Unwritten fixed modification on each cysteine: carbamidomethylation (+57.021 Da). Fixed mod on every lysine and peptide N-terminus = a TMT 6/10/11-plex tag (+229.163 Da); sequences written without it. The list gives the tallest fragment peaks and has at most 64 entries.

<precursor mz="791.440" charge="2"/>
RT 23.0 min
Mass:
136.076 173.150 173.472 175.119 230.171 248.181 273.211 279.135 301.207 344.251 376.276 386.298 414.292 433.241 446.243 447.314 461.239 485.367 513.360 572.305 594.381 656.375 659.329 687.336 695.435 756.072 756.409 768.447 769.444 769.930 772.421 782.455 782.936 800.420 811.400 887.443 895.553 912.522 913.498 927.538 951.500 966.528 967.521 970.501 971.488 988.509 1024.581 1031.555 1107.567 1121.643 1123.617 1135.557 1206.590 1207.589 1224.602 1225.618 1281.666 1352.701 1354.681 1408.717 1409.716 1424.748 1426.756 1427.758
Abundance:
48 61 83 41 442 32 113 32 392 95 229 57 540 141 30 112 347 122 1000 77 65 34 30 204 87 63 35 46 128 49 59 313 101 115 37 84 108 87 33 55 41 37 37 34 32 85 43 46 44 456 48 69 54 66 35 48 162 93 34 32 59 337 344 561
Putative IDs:
* ACPELSTFAK (99%)
Chemical formula: C65[13C]8H118N14[15N]2O20S
Backbone bonds with an ion: 9 of 9
Protein match: FAS1 domain-containing protein (CHLRE_02g095130v5, A0A2K3E1V7)
Species: Chlamydomonas reinhardtii
Order not fixed by the main ion series: none
Peaks accounted for:
tag ion 230.171
a1 273.211
b1 301.207
y1 376.276
a2 433.241
y2 447.314
b2 461.239
y3 594.381
b4 687.336
y4 695.435
a5 772.421
y5 782.455
precursor-17^2 782.936
b5 800.420
b6 887.443
y6 895.553
b7-18 970.501
b7 988.509
y7 1024.581
a8 1107.567
y8 1121.643
b8 1135.557
b9 1206.590
b9 M+1 1207.589
y9 1281.666

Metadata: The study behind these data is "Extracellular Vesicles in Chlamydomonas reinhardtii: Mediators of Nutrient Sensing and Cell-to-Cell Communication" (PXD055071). Taxon: Chlamydomonas reinhardtii. Digested with trypsin. Fragmentation by HCD; spectra measured on Orbitrap Fusion.